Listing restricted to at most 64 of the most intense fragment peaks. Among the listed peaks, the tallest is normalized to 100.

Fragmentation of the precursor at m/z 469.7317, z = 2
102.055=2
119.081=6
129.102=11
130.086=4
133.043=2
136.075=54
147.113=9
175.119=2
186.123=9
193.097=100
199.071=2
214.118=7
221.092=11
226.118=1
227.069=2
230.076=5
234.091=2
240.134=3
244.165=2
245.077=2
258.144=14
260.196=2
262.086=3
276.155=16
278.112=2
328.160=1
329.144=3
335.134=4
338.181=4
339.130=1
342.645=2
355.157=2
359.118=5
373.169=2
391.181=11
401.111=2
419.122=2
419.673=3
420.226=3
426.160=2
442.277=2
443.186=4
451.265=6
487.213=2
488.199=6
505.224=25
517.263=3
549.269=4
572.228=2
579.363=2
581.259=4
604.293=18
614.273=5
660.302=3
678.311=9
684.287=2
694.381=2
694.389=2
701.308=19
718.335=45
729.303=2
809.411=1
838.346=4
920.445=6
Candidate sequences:
  EDDKIYR [0.99]
PTMs: none; Formula: C40H63N11O15; Calculated mass: 937.4505 Da; Mass error: -1.8 ppm; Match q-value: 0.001; Precursor neutral mass: 937.449 Da
Interpreted peaks: 102.055 a1 | 136.075 imm Y | 175.119 y1 | 227.069 b2-H2O | 245.077 b2 | 338.181 y2 | 451.265 y3 | 488.199 b4 | 579.363 y4 | 694.389 y5 | 809.411 y6

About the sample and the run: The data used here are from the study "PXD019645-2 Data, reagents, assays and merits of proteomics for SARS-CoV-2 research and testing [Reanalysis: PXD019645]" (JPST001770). Digestion was done with trypsin. The mass spectrometer was Orbitrap Fusion Lumos.